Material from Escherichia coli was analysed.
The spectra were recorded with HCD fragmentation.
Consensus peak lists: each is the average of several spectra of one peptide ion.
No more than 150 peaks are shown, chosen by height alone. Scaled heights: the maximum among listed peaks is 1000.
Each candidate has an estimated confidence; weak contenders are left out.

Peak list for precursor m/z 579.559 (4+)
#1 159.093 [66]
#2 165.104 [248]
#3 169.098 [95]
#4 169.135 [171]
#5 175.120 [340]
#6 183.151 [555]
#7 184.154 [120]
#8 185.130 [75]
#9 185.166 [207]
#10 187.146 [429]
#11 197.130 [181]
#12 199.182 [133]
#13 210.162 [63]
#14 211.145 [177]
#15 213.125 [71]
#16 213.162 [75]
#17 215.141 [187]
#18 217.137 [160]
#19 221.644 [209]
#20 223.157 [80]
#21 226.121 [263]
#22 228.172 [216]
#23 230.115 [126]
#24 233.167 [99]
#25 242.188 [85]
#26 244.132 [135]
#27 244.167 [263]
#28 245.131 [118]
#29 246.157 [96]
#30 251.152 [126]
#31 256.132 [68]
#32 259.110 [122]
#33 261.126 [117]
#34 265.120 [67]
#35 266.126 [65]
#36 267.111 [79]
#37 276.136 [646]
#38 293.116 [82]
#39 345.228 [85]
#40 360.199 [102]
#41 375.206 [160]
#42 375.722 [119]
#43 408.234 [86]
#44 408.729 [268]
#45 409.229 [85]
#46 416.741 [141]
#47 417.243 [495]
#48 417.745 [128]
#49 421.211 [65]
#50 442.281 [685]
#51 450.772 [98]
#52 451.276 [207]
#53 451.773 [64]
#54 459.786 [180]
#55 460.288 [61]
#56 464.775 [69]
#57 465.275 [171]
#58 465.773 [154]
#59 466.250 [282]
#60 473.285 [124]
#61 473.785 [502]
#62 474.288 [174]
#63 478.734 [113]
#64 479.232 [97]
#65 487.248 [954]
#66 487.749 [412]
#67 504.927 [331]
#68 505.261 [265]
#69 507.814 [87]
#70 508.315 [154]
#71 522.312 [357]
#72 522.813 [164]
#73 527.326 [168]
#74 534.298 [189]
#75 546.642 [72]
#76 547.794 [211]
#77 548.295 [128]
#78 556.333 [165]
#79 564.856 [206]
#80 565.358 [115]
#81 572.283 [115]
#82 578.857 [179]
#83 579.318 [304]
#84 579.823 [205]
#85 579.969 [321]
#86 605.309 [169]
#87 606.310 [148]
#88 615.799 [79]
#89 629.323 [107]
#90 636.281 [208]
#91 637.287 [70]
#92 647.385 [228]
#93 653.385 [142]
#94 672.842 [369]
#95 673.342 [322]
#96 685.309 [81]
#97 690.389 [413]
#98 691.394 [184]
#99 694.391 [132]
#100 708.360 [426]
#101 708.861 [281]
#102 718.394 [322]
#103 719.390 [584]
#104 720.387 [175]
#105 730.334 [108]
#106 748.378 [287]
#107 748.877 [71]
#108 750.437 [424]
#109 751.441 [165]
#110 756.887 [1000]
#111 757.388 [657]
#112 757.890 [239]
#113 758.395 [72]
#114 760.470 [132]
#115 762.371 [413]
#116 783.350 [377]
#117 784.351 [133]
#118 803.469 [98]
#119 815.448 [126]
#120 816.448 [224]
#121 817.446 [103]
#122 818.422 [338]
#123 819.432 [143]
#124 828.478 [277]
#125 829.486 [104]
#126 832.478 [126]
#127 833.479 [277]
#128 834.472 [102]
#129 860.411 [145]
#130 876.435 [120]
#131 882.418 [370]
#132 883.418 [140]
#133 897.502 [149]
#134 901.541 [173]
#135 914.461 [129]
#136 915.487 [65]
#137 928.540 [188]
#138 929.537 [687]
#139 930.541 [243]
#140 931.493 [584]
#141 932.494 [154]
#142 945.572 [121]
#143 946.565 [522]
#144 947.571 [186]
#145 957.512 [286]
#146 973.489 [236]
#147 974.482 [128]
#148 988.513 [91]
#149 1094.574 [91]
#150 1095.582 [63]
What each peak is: b3-H2O(2+) = 169.135, y1 = 175.120, a2 = 199.182, y4(2+) = 221.644, y2 = 246.157, internal PAS = 256.132, y3 = 345.228, y4 = 442.281, b7(2+) = 450.772, y14(3+) = 504.927, y14(3+) M+1 = 505.261, y10(2+) = 547.794, y10(2+) M+1 = 548.295, y5 = 556.333, y11(2+) = 629.323, y12(2+) = 672.842, y12(2+) M+1 = 673.342, internal PASYHE = 685.309, b5 = 690.389, b5 M+1 = 691.394, y13(2+) = 708.360, y13(2+) M+1 = 708.861, y14-NH3(2+) = 748.378, y14-NH3(2+) M+1 = 748.877, y14(2+) = 756.887, y14(2+) M+1 = 757.388, y14(2+) M+2 = 757.890, y14(2+) M+3 = 758.395, b6 = 803.469, y8 = 828.478, y8 M+1 = 829.486, y9 = 957.512, y10 = 1094.574, y10 M+1 = 1095.582
Sequence: LLKEY[Carbamyl]LPASYHEGSKNPVAR
Chance of being right: 99%
Modified residues: carbamylation on Y5 | Molecular formula: C104H163N29O31 | Share of listed intensity explained: 27% | Cleavages seen: 13 of 19 | Taxon: Escherichia coli | Order not fixed by the main ion series: L1-Y5, G13-K15